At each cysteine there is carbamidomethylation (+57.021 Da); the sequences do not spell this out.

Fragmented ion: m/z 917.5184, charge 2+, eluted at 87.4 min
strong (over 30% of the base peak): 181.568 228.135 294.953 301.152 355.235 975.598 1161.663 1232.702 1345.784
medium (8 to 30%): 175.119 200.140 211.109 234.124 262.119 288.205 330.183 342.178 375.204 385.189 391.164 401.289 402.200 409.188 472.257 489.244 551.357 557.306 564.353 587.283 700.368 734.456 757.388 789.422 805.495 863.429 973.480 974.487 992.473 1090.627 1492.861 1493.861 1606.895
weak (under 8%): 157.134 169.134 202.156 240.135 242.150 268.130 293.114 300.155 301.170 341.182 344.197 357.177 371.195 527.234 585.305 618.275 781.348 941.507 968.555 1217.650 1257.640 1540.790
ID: NLNFLAADK[Acetyl]AK[Acetyl]YLIR [0.90]
Mods: acetylation on K9 and acetylation on K11
Error: +4.0 ppm
Share of listed intensity explained: 55%
Bond coverage: 13 of 14
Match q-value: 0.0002
Precursor neutral mass: 1833.022 Da
Peak annotations:
- y1+, 175.119
- a2+, 200.140
- b2-NH3+, 211.109
- b2+, 228.135
- int NF-CO, 234.124
- int K[Acetyl]A, 242.150
- int NF, 262.119
- y2+, 288.205
- b3+, 342.178
- int ADK[Acetyl], 357.177
- int LAAD, 371.195
- int LNF, 375.204
- y3+, 401.289
- b4+, 489.244
- y4+, 564.353
- b5-NH3+, 585.305
- y5+, 734.456
- y6+, 805.495
- y7+, 975.598
- y8+, 1090.627
- y9+, 1161.663
- y10+, 1232.702
- y11+, 1345.784
- y12+, 1492.861
- y12+ isotope, 1493.861
- y13+, 1606.895

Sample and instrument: Species sampled: Saccharomyces cerevisiae. Digest: trypsin. Acquired on Orbitrap Eclipse with HCD.